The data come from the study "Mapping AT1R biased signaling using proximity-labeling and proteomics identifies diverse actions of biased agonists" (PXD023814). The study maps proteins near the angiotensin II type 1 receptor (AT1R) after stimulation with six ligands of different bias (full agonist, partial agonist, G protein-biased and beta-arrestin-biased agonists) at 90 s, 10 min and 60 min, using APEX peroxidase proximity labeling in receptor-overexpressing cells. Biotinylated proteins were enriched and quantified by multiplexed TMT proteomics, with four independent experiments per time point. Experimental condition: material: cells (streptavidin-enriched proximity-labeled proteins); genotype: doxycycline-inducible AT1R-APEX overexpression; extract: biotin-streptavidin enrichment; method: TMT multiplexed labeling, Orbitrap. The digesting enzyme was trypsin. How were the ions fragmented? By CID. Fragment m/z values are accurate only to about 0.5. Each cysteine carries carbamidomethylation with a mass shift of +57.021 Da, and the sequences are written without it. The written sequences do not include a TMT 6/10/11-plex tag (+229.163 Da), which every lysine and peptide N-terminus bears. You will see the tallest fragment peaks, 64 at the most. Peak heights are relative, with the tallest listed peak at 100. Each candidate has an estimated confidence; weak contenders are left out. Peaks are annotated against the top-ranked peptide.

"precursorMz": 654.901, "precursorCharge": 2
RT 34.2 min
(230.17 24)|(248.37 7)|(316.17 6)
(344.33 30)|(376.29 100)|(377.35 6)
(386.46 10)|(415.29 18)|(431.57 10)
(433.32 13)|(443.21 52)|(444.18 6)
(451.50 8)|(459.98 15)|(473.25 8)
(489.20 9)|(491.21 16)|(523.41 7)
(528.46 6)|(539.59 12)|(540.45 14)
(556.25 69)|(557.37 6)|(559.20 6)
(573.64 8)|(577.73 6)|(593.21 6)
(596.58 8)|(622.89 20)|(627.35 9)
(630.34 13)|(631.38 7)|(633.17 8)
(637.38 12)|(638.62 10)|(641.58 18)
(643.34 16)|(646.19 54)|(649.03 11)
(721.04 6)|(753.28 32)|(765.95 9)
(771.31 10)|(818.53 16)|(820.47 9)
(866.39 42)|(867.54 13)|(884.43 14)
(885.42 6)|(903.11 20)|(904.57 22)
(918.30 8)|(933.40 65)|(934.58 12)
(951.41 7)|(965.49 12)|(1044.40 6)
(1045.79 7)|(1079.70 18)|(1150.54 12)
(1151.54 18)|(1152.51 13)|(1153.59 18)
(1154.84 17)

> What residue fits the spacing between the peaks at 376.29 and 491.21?
The spacing comes out at 114.92. That corresponds to aspartate (D), residue mass 115.03.

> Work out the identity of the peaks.
316.17 -> a1; 344.33 -> b1; 376.29 -> y1; 415.29 -> a2; 443.21 -> b2; 444.18 -> b2 M+1; 473.25 -> y2-H2O; 491.21 -> y2; 556.25 -> b3; 557.37 -> b3 M+1; 627.35 -> a4; 637.38 -> b4-H2O; 646.19 -> precursor-H2O 2+; 753.28 -> y4; 818.53 -> b5; 866.39 -> y5; 867.54 -> y5 M+1; 933.40 -> b6; 934.58 -> b6 M+1; 965.49 -> y6

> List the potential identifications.
- NVLVYDK (prob. 0.90)

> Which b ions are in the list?
b1, b2, b3, b5 and b6.